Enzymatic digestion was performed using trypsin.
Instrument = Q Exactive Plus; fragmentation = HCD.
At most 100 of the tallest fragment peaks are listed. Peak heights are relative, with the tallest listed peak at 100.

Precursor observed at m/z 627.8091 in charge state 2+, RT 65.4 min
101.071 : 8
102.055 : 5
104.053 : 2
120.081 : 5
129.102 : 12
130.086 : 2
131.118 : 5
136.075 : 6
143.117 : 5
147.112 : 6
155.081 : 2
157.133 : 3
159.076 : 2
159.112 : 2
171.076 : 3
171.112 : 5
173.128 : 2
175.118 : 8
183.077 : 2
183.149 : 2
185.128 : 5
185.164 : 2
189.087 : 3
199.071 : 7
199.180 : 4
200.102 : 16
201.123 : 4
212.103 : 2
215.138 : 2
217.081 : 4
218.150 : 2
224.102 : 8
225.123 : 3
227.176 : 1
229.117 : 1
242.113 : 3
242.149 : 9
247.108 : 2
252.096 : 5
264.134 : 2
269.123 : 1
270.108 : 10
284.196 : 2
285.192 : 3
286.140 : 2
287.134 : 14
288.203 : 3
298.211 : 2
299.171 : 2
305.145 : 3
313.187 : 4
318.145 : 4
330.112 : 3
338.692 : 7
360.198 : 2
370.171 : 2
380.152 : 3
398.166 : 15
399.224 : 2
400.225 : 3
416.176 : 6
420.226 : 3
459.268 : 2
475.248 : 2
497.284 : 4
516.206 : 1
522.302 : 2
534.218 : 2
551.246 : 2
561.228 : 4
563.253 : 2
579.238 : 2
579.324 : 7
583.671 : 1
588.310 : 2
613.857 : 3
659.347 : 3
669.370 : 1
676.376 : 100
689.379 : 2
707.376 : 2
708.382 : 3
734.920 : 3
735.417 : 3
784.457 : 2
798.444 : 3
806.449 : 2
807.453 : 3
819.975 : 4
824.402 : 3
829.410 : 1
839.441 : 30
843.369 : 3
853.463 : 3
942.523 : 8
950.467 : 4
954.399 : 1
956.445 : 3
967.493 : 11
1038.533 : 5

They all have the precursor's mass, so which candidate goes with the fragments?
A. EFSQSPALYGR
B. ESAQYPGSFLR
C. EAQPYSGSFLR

Answer: B
How many b and y ions does each candidate match? 5 for A, 13 for B and 5 for C.

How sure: 0.99
What each peak is:
101.071 → immonium Q
102.055 → a1
120.081 → immonium F
136.075 → immonium Y
155.081 → internal-PG
159.076 → internal-SA
175.118 → y1
189.087 → a2
199.071 → b2-H2O
200.102 → internal-AQ
217.081 → b2
224.102 → internal-PGS-H2O
242.113 → internal-PGS
269.123 → internal-SAQ-H2O
270.108 → b3-H2O
287.134 → internal-SAQ
288.203 → y2
318.145 → internal-YPG
338.692 → y6++
398.166 → b4-H2O
416.176 → b4
420.226 → y7++
475.248 → y8-H2O++
522.302 → y4
551.246 → a5
561.228 → b5-H2O
579.238 → b5
579.324 → y5
659.347 → y6-NH3
676.376 → y6
839.441 → y7
950.467 → y8-NH3
967.493 → y8
1038.533 → y9